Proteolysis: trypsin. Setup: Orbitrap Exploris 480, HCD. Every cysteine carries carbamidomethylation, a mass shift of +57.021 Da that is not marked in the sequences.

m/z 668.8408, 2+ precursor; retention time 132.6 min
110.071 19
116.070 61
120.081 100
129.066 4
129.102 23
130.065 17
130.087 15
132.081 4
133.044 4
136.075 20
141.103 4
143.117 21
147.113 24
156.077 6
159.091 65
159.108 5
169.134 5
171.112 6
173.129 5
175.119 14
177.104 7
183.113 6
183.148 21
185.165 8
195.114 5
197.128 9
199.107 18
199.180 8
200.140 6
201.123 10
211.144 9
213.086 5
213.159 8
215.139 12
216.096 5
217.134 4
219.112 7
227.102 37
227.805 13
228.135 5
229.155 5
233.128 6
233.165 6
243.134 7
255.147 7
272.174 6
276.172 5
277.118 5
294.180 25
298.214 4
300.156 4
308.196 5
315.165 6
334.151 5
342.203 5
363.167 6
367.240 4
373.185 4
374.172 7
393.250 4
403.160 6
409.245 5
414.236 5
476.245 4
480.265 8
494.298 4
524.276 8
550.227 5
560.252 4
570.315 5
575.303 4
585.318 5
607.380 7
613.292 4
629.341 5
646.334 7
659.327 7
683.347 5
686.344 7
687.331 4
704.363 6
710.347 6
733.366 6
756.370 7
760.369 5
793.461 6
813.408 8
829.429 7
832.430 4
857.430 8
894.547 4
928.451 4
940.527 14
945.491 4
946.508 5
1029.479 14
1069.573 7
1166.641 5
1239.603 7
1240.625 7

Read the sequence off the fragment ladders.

Precursor at m/z 668.8408 and 2+, hence neutral mass 1335.667 Da.

The y series is read from the C-terminus and starts from water plus a proton (19.018):
y1 147.113: +128.095 = K
y2 294.180: +147.067 = F
y3 480.265: +186.085 = W
y5 813.408: +333.143 = possibly F + W
y6 928.451: +115.043 = D
y7 1029.479: +101.028 = T
y9 1239.603: +210.124 = possibly L/I + P
Taking the last y ion from MH+ leaves 97.07 = P

b ions read from the N-terminal end; the starting point is a proton (1.007):
b2 195.114: +194.107 = tentatively P + P
b3 308.196: +113.082 = L/I
b4 409.245: +101.049 = T
b5 524.276: +115.031 = D
b6 710.347: +186.071 = W
b7 857.430: +147.083 = F
Delta (MH+ - H2O - last b): 461.23 = an unread stretch

b 195.114 plus y 1239.603 differs from the neutral mass plus two protons by 97.04 = P

Answer: the peptide is PPITDWFWFK, with calculated mass 1335.665 Da. The ladders do not distinguish L from I.

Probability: 99%
Peak assignments:
immonium F 120.081
y1-H2O 129.102
y1-NH3 130.087
y1 147.113
immonium W 159.091
b2-H2O 177.104
b2 195.114
y2-H2O 276.172
y2 294.180
b3 308.196
internal TDW 403.160
b4 409.245
y3 480.265
b5 524.276
internal TDWF 550.227
b6 710.347
internal PITDWF 760.369
y5 813.408
a7 829.429
b7 857.430
y6 928.451
y7 1029.479
y9 1239.603